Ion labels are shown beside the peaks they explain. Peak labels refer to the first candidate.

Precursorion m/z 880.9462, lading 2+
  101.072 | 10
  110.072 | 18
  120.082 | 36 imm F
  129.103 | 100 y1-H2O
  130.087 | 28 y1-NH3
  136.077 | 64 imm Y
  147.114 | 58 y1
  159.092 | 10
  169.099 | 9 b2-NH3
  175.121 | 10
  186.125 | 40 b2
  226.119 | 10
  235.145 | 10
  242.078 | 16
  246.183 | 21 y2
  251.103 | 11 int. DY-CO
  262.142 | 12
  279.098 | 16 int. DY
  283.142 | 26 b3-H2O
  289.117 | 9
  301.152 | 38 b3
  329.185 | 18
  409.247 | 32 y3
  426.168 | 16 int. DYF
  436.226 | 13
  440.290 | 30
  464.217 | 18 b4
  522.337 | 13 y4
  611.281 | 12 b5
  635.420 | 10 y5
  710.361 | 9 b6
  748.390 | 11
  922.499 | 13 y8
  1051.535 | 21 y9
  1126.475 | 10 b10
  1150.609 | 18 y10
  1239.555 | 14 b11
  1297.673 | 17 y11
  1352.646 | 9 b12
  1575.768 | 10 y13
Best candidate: GKDYFVEDGDIIYVK 99%
Modified residues: none
Calculated mass: 1759.8669 Da
Backbone bonds with an ion: 11 of 14
Protein: Obg-like ATPase 1 (YBN5, A0A1D8PDE8)
Location: 375-389
Organism: Candida albicans
Residues the ladder does not order: G1-K2, D8-D10

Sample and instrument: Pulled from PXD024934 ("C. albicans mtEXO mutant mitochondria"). Derived from Candida albicans. Sample conditions: material: isolated mitochondria; extract: FASP trypsin digest. The proteins underwent trypsin digestion. Fragmentation was carried out by HCD, with LTQ Orbitrap Elite as the instrument.